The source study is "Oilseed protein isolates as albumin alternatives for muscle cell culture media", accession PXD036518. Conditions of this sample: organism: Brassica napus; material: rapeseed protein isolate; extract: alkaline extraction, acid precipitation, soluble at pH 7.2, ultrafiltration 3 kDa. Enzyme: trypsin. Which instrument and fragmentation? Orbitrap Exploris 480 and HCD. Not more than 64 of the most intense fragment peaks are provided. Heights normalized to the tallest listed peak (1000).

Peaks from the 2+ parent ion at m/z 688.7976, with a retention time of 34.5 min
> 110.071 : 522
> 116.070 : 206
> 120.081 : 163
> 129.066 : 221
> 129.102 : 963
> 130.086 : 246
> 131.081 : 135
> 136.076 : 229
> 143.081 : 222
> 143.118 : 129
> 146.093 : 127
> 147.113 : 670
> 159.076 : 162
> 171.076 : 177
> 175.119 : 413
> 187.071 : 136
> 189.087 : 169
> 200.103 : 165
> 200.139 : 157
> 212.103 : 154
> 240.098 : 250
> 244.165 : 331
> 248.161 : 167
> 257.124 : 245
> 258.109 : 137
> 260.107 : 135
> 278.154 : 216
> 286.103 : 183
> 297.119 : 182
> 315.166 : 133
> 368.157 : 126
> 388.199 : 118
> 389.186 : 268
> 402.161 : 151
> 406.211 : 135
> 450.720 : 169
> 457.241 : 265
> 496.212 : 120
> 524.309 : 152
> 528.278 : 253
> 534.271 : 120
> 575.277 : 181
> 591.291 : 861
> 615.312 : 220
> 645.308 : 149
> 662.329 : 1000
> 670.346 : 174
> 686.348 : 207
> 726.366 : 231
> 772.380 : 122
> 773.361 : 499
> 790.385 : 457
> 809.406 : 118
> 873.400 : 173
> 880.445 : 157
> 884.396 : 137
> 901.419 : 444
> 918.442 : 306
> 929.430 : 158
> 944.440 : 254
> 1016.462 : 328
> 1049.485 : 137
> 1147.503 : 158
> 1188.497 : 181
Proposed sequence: STDEAM(+15.99)SDYITK - 0.99
Mods: oxidation on M6
Elemental formula: C56H89N13O25S
Calculated monoisotopic mass: 1375.5813 Da
Explained intensity: 26%
Cleavages seen: 7 of 11
Residues the ladder does not order: S1-T2, D3-E4, S7-D8, Y9-I10
Ion assignments: y1 (147.113) | y2 (248.161) | y4 (524.309) | y6 (726.366) | y7 (873.400) | y8 (944.440) | y10 (1188.497) | b2 (189.087) | y1-H2O (129.102) | y1-NH3 (130.086) | y7-CH4SO (809.406) | y8-CH4SO (880.445) | b2-H2O (171.076) | b3-H2O (286.103) | immonium Y (136.076)
Probably co-isolated: AKDAAASAQDSMQQAGQQMK (3+, m/z 688.99): b2 (200.139) | y2 (278.154) | b3 (315.166) | y3 (406.211) | b5 (457.241) | b6 (528.278) | y4 (534.271) | y5 (591.291) | b7 (615.312) | y6 (662.329) | b8 (686.348) | y7 (790.385) | y8 (918.442) | b10 (929.430) | b11 (1016.462) | y9 (1049.485) | b12 (1147.503)